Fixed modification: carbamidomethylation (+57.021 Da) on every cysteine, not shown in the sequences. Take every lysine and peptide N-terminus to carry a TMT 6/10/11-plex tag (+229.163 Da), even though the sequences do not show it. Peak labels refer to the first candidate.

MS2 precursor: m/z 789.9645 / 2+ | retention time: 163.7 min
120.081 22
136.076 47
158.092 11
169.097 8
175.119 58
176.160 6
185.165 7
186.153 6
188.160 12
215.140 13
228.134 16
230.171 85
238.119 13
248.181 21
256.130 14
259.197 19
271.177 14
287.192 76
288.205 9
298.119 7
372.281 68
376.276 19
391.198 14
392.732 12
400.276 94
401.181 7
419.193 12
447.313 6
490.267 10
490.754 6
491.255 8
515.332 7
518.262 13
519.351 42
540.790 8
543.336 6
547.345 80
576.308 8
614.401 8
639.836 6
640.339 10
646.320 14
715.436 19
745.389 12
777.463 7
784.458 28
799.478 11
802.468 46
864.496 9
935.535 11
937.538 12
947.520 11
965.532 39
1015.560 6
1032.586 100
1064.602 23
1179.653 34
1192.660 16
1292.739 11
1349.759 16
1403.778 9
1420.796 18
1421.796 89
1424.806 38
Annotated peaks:
- imm(F), 120.081
- imm(Y), 136.076
- y1-NH3, 158.092
- int PA, 169.097
- y1, 175.119
- int VQ, 228.134
- tag ion, 230.171
- int PAS-H2O, 238.119
- int PAS, 256.130
- a1, 259.197
- y2-NH3, 271.177
- b1, 287.192
- y2, 288.205
- a2, 372.281
- int YVQ, 391.198
- b2, 400.276
- int PASY, 419.193
- int YVQV, 490.267
- y4, 515.332
- int PASYV, 518.262
- a3, 519.351
- b3, 547.345
- y5, 614.401
- int PASYVQ, 646.320
- b5, 715.436
- y6, 777.463
- b6-H2O, 784.458
- b6, 802.468
- y7, 864.496
- y8, 935.535
- a7, 937.538
- b7-H2O, 947.520
- b7, 965.532
- y9-NH3, 1015.560
- y9, 1032.586
- b8, 1064.602
- y10, 1179.653
- b9, 1192.660
- y11, 1292.739
Candidates, best first:
* GLFPASYVQVIR 0.99
Matched intensity: 76%
Backbone bonds with an ion: 11 of 11
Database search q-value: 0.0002
Taxon: Homo sapiens
Residues the ladder does not order: none

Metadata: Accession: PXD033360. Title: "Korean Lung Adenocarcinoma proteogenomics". Sample organism: Homo sapiens. Sample conditions: material: lung tissue; clinical group: never-smoker lung adenocarcinoma without EGFR or ALK alteration; extract: tryptic peptides, high-pH reversed-phase fraction, global proteome; fraction: 1. The protease used was trypsin. Instrument: Q Exactive, HCD.